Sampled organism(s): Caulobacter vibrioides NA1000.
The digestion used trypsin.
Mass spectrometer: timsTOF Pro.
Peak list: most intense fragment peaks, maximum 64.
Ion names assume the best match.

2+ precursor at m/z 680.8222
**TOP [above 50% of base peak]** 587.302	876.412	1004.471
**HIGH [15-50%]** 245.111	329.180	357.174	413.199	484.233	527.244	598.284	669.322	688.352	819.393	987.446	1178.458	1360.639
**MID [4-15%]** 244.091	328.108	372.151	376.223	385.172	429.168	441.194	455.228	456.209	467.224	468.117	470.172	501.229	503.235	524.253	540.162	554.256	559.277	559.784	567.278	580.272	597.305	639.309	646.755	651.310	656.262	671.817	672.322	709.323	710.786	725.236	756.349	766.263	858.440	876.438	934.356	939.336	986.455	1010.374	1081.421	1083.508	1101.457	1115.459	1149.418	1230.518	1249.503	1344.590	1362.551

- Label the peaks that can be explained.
  b3 244.091
a4 329.180
b4 357.174
internal PDDI 441.194
b5-H2O 467.224
b6-H2O 524.253
y10(2+) 559.277
y10(2+)+i 559.784
y5 587.302
b7-NH3 656.262
prec-H2O(2+) 671.817
prec-NH3(2+) 672.322
y6 688.352
b8-H2O 756.349
y7 819.393
y8 876.412
y9-H2O 986.455
y9-NH3 987.446
y9 1004.471
b11 1101.457
prec 1360.639

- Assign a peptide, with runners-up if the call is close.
  AGDIQGMTPDDIK, 0.99

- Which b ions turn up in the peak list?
  b3, b4 and b11.

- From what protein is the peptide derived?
  Ribonucleoside-diphosphate reductase subunit beta (CCNA_00261, A0A0H3C4U9), residues 251 to 263.

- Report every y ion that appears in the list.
  y5, y6, y7, y8, y9 and y10.

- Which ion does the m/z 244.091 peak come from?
  m/z 244.091 corresponds to b3, i.e. the first 3 residues (AGD), charge 1+.